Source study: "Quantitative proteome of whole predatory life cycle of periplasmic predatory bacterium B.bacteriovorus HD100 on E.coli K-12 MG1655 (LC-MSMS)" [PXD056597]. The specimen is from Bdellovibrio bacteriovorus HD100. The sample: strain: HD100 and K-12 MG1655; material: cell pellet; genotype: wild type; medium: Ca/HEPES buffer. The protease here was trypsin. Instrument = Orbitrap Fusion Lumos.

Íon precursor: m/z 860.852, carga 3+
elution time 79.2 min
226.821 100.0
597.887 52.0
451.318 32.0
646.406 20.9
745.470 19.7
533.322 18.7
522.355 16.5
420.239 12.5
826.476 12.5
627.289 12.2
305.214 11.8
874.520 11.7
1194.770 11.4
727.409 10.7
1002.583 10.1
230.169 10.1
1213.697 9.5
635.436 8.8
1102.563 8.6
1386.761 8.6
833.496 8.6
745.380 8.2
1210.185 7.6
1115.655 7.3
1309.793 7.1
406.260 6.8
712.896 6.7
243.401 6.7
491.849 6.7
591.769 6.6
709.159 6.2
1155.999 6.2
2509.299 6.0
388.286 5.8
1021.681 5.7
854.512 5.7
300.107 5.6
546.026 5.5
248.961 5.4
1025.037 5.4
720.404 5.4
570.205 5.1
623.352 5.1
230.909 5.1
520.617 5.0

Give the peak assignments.
451.318: y1 +K(+304.21)
491.849: y3++ +K(+304.21)V
1194.770: y5 +PD
597.887: y5++
1309.793: y6 +D
420.239: b1 +(+304.21)-D
533.322: b2 +I
646.406: b3 +I
745.470: b4 +V
874.520: b5 +E
1002.583: b6 +Q
1115.655: b7 +L
1386.761: b10 +GVD
305.214: intact tag

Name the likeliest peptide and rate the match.
(+304.21)-DIIVEQLGVDPDK(+304.21)VK(+304.21), probability 0.99

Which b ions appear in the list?
b1, b2, b3, b4, b5, b6, b7 and b10.

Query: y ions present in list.
y1, y3, y5 and y6.

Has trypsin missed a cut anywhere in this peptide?
Yes, 1; the enzyme did not cut after K13.

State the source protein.
Acyl carrier protein (acpP, Q6MLJ8), residues 9 to 23.